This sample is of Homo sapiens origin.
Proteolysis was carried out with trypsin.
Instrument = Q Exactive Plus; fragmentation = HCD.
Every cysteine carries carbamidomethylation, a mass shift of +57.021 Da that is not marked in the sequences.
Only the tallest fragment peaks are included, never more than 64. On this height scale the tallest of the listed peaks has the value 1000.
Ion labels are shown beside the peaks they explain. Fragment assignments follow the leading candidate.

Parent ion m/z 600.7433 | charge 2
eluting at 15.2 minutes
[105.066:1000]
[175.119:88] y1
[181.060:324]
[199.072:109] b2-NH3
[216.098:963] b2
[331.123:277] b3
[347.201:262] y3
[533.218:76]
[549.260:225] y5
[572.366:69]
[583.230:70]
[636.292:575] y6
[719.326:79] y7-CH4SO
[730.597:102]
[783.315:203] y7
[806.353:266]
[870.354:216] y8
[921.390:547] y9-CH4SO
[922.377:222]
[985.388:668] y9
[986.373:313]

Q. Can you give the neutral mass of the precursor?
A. First m/z − 1.00728, then × 2: 1199.472 Da.

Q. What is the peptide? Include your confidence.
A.
  SQDSM[+15.9949]SSDTAR (confidence 0.99)

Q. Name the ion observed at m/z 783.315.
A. The peak at m/z 783.315 belongs to y7, i.e. the last 7 residues (MSSDTAR), charge 1+.

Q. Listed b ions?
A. b2 and b3.

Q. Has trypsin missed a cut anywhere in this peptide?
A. Missed sites: 0.